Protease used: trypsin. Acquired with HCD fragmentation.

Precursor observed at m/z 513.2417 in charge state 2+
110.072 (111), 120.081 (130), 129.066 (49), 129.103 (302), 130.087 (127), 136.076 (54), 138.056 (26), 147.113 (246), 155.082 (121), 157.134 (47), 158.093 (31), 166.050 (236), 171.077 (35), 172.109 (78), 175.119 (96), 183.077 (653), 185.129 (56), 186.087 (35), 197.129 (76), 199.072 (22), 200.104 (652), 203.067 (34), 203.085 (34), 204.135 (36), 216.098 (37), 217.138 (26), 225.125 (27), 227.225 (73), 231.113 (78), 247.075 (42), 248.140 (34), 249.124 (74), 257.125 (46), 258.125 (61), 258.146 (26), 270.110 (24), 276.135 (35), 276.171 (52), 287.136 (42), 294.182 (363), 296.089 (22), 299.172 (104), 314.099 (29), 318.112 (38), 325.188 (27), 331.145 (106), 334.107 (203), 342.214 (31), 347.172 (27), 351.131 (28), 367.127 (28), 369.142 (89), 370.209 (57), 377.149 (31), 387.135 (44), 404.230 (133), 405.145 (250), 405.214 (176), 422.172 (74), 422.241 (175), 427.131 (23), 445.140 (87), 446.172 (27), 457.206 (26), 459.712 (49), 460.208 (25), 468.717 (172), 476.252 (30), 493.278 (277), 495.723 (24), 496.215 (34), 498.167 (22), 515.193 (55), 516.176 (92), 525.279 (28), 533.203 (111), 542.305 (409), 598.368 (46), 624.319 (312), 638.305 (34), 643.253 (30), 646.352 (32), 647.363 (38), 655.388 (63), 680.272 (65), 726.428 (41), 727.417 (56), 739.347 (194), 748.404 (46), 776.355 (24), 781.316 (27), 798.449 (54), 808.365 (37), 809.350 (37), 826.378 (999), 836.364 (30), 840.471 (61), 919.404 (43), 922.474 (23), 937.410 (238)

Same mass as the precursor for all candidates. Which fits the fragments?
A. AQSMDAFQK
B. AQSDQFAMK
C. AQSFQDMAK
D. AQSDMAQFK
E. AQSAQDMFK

D, i.e. AQSDMAQFK.

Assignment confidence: near certain, 99%
Peak labels:
* 147.113 = y1
* 294.182 = y2
* 422.241 = y3
* 493.278 = y4
* 624.319 = y5
* 739.347 = y6
* 826.378 = y7
* 200.104 = b2
* 287.136 = b3
* 533.203 = b5
* 129.103 = y1-H2O
* 130.087 = y1-NH3
* 276.171 = y2-H2O
* 404.230 = y3-H2O
* 405.214 = y3-NH3
* 476.252 = y4-NH3
* 808.365 = y7-H2O
* 809.350 = y7-NH3
* 937.410 = y8-NH3
* 468.717 = y8-H2O 2+
* 183.077 = b2-NH3
* 270.110 = b3-NH3
* 515.193 = b5-H2O
* 516.176 = b5-NH3
* 172.109 = a2
* 203.067 = internal SD
* 203.085 = internal MA
* 216.098 = internal QS
* 247.075 = internal DM
* 248.140 = internal QF-CO
* 276.135 = internal QF
* 318.112 = internal DMA
* 331.145 = internal MAQ
* 334.107 = internal SDM
* 347.172 = internal AQF
* 405.145 = internal SDMA
* 446.172 = internal DMAQ
* 120.081 = imm(F)